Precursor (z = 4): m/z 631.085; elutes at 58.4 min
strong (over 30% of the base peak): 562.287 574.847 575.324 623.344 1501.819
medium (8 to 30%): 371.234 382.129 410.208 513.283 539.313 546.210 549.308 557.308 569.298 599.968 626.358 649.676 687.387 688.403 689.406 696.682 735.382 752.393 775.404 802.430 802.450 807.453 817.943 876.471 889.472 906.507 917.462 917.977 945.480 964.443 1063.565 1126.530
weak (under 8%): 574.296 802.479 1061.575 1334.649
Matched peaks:
- y5-H2O, 557.308
- y5, 575.324
- b12++, 623.344
- b6, 626.358
- b18+++, 649.676
- b13++, 687.387
- y6, 688.403
- y7, 802.450
- y8, 889.472
- b9-H2O, 906.507
- b17++, 917.462
- b10, 1061.575
- b20-NH3++, 1063.565
- b14, 1501.819
Peptide: GKITPEINAHLAQQMSNLPVMTK [90%]
Theoretical neutral mass: 2520.3192 Da
Bonds covered: 9 of 22
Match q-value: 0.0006
Protein match: ATP synthase subunit alpha (atpA, Q96550)
Observed mass: 2520.311 Da
Order not fixed by the main ion series: G1-E6, I7-H10, L11-A12, P19-K23

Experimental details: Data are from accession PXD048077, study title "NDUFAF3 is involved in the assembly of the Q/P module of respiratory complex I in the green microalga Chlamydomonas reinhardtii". Sampled organism(s): Chlamydomonas reinhardtii. The study asks how mitochondrial complex I, including the ferredoxin bridge and carbonic anhydrase domain, is assembled in Chlamydomonas reinhardtii, focusing on the assembly factor NDUFAF3. Mitochondria from a strain with C-terminally 3xFLAG-tagged NDUFAF3 were used for anti-FLAG immunoprecipitations, compared with wild-type mitochondria. Protein G immunoprecipitations with or without TYKY antibodies were also run, and interacting proteins were identified by mass spectrometry. Conditions of this sample: material: purified mitochondria; extract: immunoprecipitation eluate. Proteolysis: trypsin. The measurements were made on Q Exactive.